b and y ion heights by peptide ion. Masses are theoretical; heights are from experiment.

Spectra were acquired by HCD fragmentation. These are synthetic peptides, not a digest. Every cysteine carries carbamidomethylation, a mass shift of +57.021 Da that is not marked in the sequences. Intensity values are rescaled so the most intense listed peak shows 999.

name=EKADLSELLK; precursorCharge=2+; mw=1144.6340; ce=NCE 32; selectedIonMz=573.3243
#;m/z;rel_int;label
1;147.113;420;y1+
2;258.145;70;b2+
3;260.197;220;y2+
4;329.182;140;b3+
5;373.281;150;y3+
6;387.187;20;b7++
7;444.209;30;b4+
8;502.324;80;y4+
9;508.803;260;y9++
10;557.293;30;b5+
11;589.356;340;y5+
12;702.440;280;y6+
13;773.368;40;b7+
14;817.467;380;y7+
15;886.452;60;b8+
16;888.504;999;y8+
17;999.536;40;b9+

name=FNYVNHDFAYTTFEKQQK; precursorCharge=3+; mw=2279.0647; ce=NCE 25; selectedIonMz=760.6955
#;m/z;rel_int;label
1;147.113;170;y1+
2;262.119;759;b2+
3;275.171;30;y2+
4;403.230;130;y3+
5;404.222;190;y6++
6;425.182;430;b3+
7;454.745;200;y7++
8;505.269;250;y8++
9;531.325;200;y4+
10;554.746;50;b9++
11;586.801;270;y9++
12;660.367;230;y5+
13;686.801;40;b11++
14;695.854;40;y11++
15;737.325;80;b12++
16;753.367;160;y12++
17;807.436;450;y6+
18;821.897;450;y13++
19;875.381;50;b14++
20;878.918;999;y14++
21;890.379;50;b7+
22;908.484;490;y7+
23;928.452;849;y15++
24;1003.458;120;b16++
25;1009.531;370;y8+
26;1009.984;999;y16++
27;1067.005;160;y17++
28;1067.487;360;b17++
29;1108.485;500;b9+
30;1172.595;140;y9+
31;1271.548;230;b10+
32;1390.700;70;y11+

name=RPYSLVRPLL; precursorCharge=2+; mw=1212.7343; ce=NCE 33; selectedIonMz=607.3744
#;m/z;rel_int;label
1;132.102;40;y1+
2;245.186;60;y2+
3;254.161;30;b2+
4;309.174;10;b5++
5;342.239;280;y3+
6;358.708;30;b6++
7;417.224;30;b3+
8;436.759;709;b7++
9;485.285;30;b8++
10;498.340;30;y4+
11;504.257;20;b4+
12;529.324;100;y9++
13;541.827;290;b9++
14;597.408;80;y5+
15;617.341;260;b5+
16;710.492;70;y6+
17;716.409;270;b6+
18;797.524;210;y7+
19;872.510;50;b7+
20;960.588;200;y8+
21;1057.641;999;y9+

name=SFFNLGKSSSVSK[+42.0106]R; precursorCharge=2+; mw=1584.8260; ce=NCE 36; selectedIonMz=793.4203
#;m/z;rel_int;label
1;175.119;220;y1+
2;235.108;460;b2+
3;345.224;30;y2+
4;382.176;130;b3+
5;432.257;130;y3+
6;489.272;30;y9++
7;496.219;90;b4+
8;531.325;60;y4+
9;545.814;30;y10++
10;602.836;30;y11++
11;609.303;30;b5+
12;618.357;80;y5+
13;676.370;30;y12++
14;705.389;280;y6+
15;792.421;779;y7+
16;920.516;220;y8+
17;977.537;999;y9+
18;1090.621;290;y10+
19;1204.664;230;y11+
20;1351.733;60;y12+

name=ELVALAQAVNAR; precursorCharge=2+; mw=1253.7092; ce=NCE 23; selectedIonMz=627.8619
#;m/z;rel_int;label
1;175.119;40;y1+
2;243.134;320;b2+
3;246.156;50;y2+
4;342.202;260;b3+
5;360.199;200;y3+
6;365.204;10;y7++
7;413.239;280;b4+
8;421.746;40;y8++
9;457.264;70;y9++
10;459.267;220;y4+
11;506.799;220;y10++
12;526.324;270;b5+
13;530.305;330;y5+
14;563.341;20;y11++
15;597.361;180;b6+
16;658.363;549;y6+
17;725.419;80;b7+
18;729.400;999;y7+
19;796.456;100;b8+
20;842.484;420;y8+
21;895.525;50;b9+
22;913.521;559;y9+
23;1009.568;10;b10+
24;1012.590;150;y10+
25;1080.605;20;b11+

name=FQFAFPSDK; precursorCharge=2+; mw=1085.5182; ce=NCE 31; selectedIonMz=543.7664
#;m/z;rel_int;label
1;147.113;30;y1+
2;262.140;60;y2+
3;276.134;579;b2+
4;349.172;60;y3+
5;423.203;80;b3+
6;446.225;999;y4+
7;494.240;30;b4+
8;593.293;280;y5+
9;664.330;240;y6+
10;811.398;849;y7+
11;939.457;30;y8+

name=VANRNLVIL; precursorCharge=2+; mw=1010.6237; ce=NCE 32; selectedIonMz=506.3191
#;m/z;rel_int;label
1;132.102;200;y1+
2;171.113;30;b2+
3;245.186;270;y2+
4;278.154;20;b5++
5;334.696;80;b6++
6;384.230;20;b7++
7;441.257;30;b4+
8;555.300;100;b5+
9;668.384;559;b6+
10;767.452;999;b7+
11;841.525;50;y7+
12;880.536;160;b8+

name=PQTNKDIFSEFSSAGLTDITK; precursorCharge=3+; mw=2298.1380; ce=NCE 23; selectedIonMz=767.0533
#;m/z;rel_int;label
1;147.113;70;y1+
2;226.119;140;b2+
3;248.160;120;y2+
4;327.166;40;b3+
5;342.669;10;b6++
6;361.245;50;y3+
7;399.211;20;b7++
8;441.209;40;b4+
9;453.251;20;y9++
10;472.745;70;b8++
11;476.271;100;y4+
12;496.767;50;y10++
13;516.261;50;b9++
14;569.304;30;b5+
15;570.301;80;y11++
16;577.319;180;y5+
17;580.783;400;b10++
18;654.317;470;b11++
19;678.338;20;y13++
20;684.331;100;b6+
21;690.403;130;y6+
22;697.833;290;b12++
23;741.349;140;b13++
24;747.425;999;y7+
25;751.872;40;y14++
26;776.868;230;b14++
27;797.415;100;b7+
28;805.378;80;b15++
29;818.462;430;y8+
30;861.920;70;b16++
31;905.494;539;y9+
32;912.444;60;b17++
33;929.975;20;y17++
34;944.484;110;b8+
35;969.958;80;b18++
36;992.526;679;y10+
37;1026.500;50;b19++
38;1031.516;70;b9+
39;1037.521;140;y19++
40;1077.023;40;b20++
41;1101.550;20;y20++
42;1139.594;270;y11+
43;1160.558;120;b10+
44;1268.637;40;y12+
45;1307.627;40;b11+
46;1355.669;50;y13+

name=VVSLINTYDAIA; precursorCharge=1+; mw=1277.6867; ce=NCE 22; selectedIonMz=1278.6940
#;m/z;rel_int;label
1;399.260;110;b4+
2;512.344;130;b5+
3;626.387;120;b6+
4;727.435;280;b7+
5;767.357;200;y7+
6;890.498;250;b8+
7;1005.525;370;b9+
8;1076.562;999;b10+
9;1189.646;869;b11+

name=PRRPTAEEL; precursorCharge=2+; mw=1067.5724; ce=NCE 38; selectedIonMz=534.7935
#;m/z;rel_int;label
1;132.102;626;y1+
2;254.161;343;b2+
3;261.145;119;y2+
4;304.685;119;b5++
5;340.204;89;b6++
6;404.725;999;b7++
7;410.262;253;b3+
8;469.246;865;b8++
9;486.267;164;y8++
10;659.325;134;y6+
11;679.400;75;b6+
12;815.426;298;y7+